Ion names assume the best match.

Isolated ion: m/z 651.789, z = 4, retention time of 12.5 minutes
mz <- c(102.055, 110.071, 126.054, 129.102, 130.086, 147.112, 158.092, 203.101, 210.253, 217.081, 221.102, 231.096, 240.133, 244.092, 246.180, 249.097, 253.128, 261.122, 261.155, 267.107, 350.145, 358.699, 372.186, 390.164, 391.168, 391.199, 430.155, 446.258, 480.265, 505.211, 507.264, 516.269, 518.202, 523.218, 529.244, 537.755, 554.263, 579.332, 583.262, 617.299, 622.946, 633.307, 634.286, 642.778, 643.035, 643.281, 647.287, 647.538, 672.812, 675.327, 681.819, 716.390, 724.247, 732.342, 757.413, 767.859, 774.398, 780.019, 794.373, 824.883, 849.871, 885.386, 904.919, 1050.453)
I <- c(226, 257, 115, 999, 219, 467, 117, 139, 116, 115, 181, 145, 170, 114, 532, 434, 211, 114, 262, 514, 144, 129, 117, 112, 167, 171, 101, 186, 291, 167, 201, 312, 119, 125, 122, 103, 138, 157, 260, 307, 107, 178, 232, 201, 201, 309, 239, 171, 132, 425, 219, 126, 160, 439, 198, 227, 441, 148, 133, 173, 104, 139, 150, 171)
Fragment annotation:
- y1-H2O, 129.102
- y2, 246.180
- b2, 267.107
- y1, 147.112
- y7, 774.398
- y13++, 732.342
- b2-H2O, 249.097
- y6, 675.327
- y9++, 516.269
- y11++, 617.299
- immonium H, 110.071
- precursor-H2O++++, 647.287
- y14++, 767.859
- a1, 102.055
- y1-NH3, 130.086
- y12++, 681.819
- y9-H2O++, 507.264
- y4, 446.258
- y15++, 824.883
- precursor-NH3++++, 647.538
- y21+++, 780.019
- int. TE, 231.096
- b3-H2O, 350.145
- int. TE-CO, 203.101
- y12-H2O++, 672.812
- int. SE, 217.081
- int. EN, 244.092
- int. NDAE, 430.155
Candidate: EHTEKDSENATESDEKVNDAEVK 0.90
PTMs: none
Chemical formula: C104H166N30O48
Calculated monoisotopic mass: 2603.1471 Da
Backbone bonds with an ion: 12 of 22
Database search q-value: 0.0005
Source protein: Protein DEK-like (LOC116304107, A0A6P8ITV5)
Location: 20-42
Neutral mass: 2603.127 Da
Residues whose order the peaks leave open: E1-H2, T3-E8, S13-D14, E15-K16, N18-D19, A20-E21

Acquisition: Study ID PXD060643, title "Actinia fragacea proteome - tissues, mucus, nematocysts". Taxon: Actinia fragacea. The sample: extract: SDT buffer protein extract, trypsin digest. The digest was prepared with trypsin. Spectra from Q Exactive HF, fragmentation method HCD.